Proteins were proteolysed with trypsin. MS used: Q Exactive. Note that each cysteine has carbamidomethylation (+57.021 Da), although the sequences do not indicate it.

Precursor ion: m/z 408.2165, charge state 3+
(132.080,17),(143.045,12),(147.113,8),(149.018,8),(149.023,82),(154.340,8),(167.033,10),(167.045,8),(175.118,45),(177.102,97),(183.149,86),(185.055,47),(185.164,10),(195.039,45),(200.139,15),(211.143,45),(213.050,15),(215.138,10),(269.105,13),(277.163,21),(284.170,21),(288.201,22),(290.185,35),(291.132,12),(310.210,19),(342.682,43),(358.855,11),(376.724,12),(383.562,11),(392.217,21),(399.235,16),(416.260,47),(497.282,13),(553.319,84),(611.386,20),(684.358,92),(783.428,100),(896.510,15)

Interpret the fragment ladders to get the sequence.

Precursor record: m/z 408.2165 | charge 3+ | neutral mass 1221.628 Da.

y ladder (C-terminus first), start = water + proton (19.018):
y1 175.118: +156.100 = R
y2 288.201: +113.083 = L/I
y3 416.260: +128.059 = Q
y4 553.319: +137.059 = H
y5 684.358: +131.039 = M
y6 783.428: +99.070 = V
y7 896.510: +113.082 = L/I
MH+ exceeds the last y ion by 326.12, corresponding to a mass that would fit Y + Y

Together the steps give <gap 326.12>LVMHQLR, with each open stretch written as its mass. Any L could be I.

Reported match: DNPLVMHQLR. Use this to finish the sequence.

326.12: DNP, 326.123 by calculation
Peptide mass: 1221.629 Da (calculated).

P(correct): 99%
What each peak is: y6 783.428, y5 684.358, internal PL-CO 183.149, y4 553.319, y3 416.260, internal PL 211.143, y1 175.118, y5 2+ 342.682, y2 288.201, y6 2+ 392.217, y4 2+ 277.163, internal PLV 310.210, y3-NH3 399.235, b2-NH3 213.050, y7 896.510, internal MH 269.105, y8 2+ 497.282